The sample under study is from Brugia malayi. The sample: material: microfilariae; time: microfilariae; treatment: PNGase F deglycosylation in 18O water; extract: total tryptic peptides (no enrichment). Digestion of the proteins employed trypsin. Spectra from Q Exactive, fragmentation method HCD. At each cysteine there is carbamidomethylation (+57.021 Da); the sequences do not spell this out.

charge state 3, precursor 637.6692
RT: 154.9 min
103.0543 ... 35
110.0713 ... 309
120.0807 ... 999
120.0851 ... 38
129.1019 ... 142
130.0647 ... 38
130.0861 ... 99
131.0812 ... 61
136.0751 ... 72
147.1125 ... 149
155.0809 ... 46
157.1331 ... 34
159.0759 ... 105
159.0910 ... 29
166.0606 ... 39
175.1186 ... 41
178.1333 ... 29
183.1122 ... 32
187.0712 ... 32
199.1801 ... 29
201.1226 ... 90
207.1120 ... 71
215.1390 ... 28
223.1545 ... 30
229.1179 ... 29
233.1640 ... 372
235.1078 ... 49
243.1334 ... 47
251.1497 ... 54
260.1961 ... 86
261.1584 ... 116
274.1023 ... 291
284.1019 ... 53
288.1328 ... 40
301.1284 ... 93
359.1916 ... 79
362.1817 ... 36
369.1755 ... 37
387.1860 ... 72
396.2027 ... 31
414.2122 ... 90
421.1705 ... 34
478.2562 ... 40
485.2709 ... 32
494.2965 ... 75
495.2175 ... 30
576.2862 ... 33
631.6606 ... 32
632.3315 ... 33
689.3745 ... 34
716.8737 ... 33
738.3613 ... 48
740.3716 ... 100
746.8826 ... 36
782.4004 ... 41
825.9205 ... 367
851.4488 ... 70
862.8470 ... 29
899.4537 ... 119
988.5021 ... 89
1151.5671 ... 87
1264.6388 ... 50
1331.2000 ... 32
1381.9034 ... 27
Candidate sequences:
* IFSADIIYHLEDSFLK: secure
Modifications: none
Formula: C91H135N19O26
Calculated monoisotopic mass: 1909.9826 Da
Error: +1.7 ppm
Share of listed intensity explained: 82%
Order not shown by the fragments: E11-D12, S13-F14
Peaks accounted for: 110.0713 = imm. H, 120.0807 = imm. F, 129.1019 = y1-H2O, 130.0861 = y1-NH3, 131.0812 = int(SA-CO), 136.0751 = imm. Y, 147.1125 = y1, 159.0759 = int(SA), 187.0712 = int(AD), 201.1226 = int(DI-CO), 207.1120 = int(FS-CO), 215.1390 = int(LE-CO), 223.1545 = int(HL-CO), 229.1179 = int(DI), 233.1640 = a2, 235.1078 = int(FS), 243.1334 = int(LE), 251.1497 = int(HL), 260.1961 = y2, 261.1584 = b2, 274.1023 = int(SAD), 301.1284 = int(YH), 387.1860 = int(SADI), 414.2122 = int(IYH), 421.1705 = int(FSAD), 494.2965 = y4, 495.2175 = int(HLED), 576.2862 = y9 2+, 631.6606 = prec-H2O 3+, 689.3745 = y11 2+, 738.3613 = y6, 746.8826 = y12 2+, 782.4004 = y13 2+, 825.9205 = y14 2+, 851.4488 = y7, 899.4537 = y15 2+, 988.5021 = y8, 1151.5671 = y9, 1264.6388 = y10